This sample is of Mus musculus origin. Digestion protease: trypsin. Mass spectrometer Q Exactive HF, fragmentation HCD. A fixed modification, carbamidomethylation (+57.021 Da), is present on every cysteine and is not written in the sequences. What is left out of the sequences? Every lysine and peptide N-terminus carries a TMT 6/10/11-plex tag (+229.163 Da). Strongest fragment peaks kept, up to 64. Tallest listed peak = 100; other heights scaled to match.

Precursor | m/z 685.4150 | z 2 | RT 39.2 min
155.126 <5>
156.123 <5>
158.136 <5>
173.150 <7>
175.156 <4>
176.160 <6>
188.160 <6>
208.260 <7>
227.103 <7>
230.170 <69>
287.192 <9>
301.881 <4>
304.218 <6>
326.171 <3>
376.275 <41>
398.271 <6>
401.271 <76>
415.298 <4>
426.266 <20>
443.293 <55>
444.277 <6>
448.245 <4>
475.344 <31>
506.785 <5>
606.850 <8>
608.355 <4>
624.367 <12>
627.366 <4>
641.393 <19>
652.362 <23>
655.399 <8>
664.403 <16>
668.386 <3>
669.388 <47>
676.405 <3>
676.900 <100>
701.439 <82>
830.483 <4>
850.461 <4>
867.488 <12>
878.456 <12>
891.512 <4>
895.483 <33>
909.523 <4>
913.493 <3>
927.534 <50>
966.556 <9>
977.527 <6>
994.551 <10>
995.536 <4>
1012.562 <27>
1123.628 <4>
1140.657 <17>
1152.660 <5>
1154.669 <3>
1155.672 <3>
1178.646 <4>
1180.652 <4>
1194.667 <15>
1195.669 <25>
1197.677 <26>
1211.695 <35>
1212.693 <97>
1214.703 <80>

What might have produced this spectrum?
GRPEPEVK
ID confidence: 0.99

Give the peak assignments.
[(227.103, "internal-PE"), (230.170, "whole tag"), (287.192, "b1+"), (326.171, "internal-PEV"), (376.275, "y1+"), (415.298, "a2+"), (426.266, "b2-NH3+"), (443.293, "b2+"), (448.245, "b6++"), (475.344, "y2+"), (641.393, "a4+"), (652.362, "b4-NH3+"), (669.388, "b4+"), (676.405, "precursor-H2O++"), (676.900, "precursor-NH3++"), (701.439, "y4+"), (830.483, "y5+"), (867.488, "a6+"), (878.456, "b6-NH3+"), (895.483, "b6+"), (909.523, "y6-H2O+"), (927.534, "y6+"), (966.556, "a7+"), (977.527, "b7-NH3+"), (994.551, "b7+")]